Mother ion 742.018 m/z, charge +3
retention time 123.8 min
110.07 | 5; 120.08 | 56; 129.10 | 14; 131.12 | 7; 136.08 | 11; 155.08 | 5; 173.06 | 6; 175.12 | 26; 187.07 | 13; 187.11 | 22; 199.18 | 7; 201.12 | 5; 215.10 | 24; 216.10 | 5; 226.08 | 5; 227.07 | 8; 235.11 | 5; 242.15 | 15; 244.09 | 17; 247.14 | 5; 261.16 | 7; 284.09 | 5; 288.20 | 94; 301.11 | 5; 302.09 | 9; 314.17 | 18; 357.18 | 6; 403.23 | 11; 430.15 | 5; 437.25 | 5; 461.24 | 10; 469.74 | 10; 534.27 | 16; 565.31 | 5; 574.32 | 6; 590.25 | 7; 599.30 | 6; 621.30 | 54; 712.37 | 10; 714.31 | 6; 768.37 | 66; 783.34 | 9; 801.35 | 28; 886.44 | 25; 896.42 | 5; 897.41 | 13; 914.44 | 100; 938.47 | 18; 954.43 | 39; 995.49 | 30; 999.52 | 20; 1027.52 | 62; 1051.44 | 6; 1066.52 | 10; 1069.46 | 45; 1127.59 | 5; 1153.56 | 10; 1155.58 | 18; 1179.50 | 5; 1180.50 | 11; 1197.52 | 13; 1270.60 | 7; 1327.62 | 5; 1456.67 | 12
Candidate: C(pyrocam)SVIRDSLLQDGEFSMDLR, probability 0.70
Measured neutral mass: 2223.032 Da
Peak annotations: b8 914.44, y2 288.20, y6 768.37, b9 1027.52, immonium F 120.08, y5 621.30, y9 1069.46, y8 954.43, b7 801.35, y1 175.12, a8 886.44, internal SV 187.11, a9 999.52, b10 1155.58, internal QD 244.09, y4 534.27, internal LQ 242.15, internal GE 187.07, y10 1197.52, y7 897.41, b13 1456.67, y10-NH3 1180.50, y3 403.23, b7-H2O 783.34, internal DGE 302.09, y10-H2O²⁺ 590.25, b11 1270.60, b6 714.31, internal DG 173.06, b5 599.30, y9-H2O 1051.44, internal LQD 357.18, internal QDG 301.11, internal DGE-H2O 284.09, b8-H2O 896.42, b12 1327.62, y10-H2O 1179.50, internal QD-CO 216.10, internal FS 235.11, internal QDGE 430.15, internal SL 201.12, a10 1127.59

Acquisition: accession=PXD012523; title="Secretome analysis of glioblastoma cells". The sample derives from Homo sapiens. The sample: strain: LN308 glioblastoma cell line; material: conditioned medium (secretome); medium: serum-free DMEM; extract: ethanol-precipitated proteins, tryptic digest. The protease here was trypsin. The measurements used Q Exactive as the mass spectrometer and HCD for fragmentation.